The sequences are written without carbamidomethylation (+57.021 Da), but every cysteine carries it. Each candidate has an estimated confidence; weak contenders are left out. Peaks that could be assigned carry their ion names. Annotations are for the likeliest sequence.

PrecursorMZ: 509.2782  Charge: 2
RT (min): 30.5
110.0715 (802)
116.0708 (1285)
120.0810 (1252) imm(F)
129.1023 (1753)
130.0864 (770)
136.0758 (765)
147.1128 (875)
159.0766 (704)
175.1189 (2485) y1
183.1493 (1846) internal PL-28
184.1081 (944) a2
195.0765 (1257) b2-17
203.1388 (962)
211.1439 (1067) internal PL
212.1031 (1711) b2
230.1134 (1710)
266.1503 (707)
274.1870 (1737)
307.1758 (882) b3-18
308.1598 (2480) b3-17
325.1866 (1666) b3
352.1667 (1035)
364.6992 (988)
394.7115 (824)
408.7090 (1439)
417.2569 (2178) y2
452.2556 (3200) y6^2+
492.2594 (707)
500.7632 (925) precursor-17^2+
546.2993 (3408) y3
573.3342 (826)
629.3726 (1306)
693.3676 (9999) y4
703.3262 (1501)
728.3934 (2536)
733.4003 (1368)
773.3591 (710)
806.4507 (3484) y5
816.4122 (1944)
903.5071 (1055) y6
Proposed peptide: NPLFEK(+114.04)R [0.99]
Modifications: a diglycine remnant of ubiquitin on K6; Chemical formula: C45H72N14O13; Monoisotopic mass: 1016.5403 Da; Mass error: +1.5 ppm; Protein: 60S ribosomal protein L8 (A0A0F7SPL4); Protein's organism: Phaffia rhodozyma

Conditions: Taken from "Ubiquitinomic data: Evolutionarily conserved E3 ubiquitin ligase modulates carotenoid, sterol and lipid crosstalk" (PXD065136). Material from Phaffia rhodozyma was analysed. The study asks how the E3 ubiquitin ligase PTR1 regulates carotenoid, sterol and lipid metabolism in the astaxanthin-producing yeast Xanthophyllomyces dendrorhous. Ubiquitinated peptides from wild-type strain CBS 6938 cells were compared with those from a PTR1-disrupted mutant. Recorded for this sample: strain: CBS 6938; genotype: wild type; material: cells; time: 12 h culture; extract: K-ε-GG ubiquitin remnant peptide enrichment. Proteins were subjected to digestion with trypsin. Which instrument and fragmentation? Q Exactive HF-X and HCD.